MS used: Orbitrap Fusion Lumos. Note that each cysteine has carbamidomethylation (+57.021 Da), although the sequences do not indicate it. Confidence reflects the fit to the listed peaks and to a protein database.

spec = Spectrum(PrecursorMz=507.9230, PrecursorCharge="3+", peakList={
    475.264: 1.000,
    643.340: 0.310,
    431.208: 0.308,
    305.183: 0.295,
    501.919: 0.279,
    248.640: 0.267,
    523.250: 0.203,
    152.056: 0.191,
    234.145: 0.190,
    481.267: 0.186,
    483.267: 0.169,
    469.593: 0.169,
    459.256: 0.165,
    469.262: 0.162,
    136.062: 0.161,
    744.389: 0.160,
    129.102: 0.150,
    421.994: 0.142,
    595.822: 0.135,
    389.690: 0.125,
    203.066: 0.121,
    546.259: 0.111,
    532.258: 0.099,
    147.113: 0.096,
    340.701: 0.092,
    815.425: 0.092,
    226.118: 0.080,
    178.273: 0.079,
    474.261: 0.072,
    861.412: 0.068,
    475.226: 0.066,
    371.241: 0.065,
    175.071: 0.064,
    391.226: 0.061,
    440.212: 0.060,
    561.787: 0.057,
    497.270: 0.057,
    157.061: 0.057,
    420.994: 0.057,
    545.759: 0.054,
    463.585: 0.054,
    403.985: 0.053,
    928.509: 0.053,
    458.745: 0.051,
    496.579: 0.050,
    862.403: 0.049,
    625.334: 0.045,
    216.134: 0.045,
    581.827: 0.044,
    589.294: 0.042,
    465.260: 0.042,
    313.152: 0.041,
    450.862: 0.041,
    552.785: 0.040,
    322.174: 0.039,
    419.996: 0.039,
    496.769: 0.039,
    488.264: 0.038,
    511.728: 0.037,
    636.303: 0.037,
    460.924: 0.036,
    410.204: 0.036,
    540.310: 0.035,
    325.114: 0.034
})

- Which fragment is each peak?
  {"y1 +K": 147.113, "y2 +S": 234.145, "y4 +PQ": 459.256, "y6 +PS": 643.340, "y6^2": 322.174, "y7 +T": 744.389, "y8 +A": 815.425, "y9 +I": 928.509, "b6^2": 389.690, "b7^2 +T": 440.212, "b9^2 +PS": 532.258, "y1-18": 129.102, "y2-18": 216.134, "y6-18": 625.334, "b4-98^2": 248.640, "b5-98^2": 305.183, "b6-98^2": 340.701, "b7-18": 861.412, "b7-98^2": 391.226, "b7-18^2": 431.208, "b9-98^2": 483.267, "b9-18^2": 523.250, "b11-98^2": 595.822, "b11-17^2": 636.303, "precursor-98^3": 475.264, "precursor-18^3": 501.919, "internal PQ": 226.118, "internal SPQ": 313.152, "internal PSPQ": 410.204, "b7-18 13C": 862.403}

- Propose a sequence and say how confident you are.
  RRNS(+79.97)IATPSPQSK, 99%

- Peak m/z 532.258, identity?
  m/z 532.258 is assigned as b9^2, that is, the first 9 residues (RRNSIATPS), charge 2+.

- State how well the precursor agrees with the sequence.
  The theoretical m/z is 507.9226, which gives an error of +0.7 ppm.

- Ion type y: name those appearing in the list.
  y1, y2, y4, y6, y7, y8 and y9.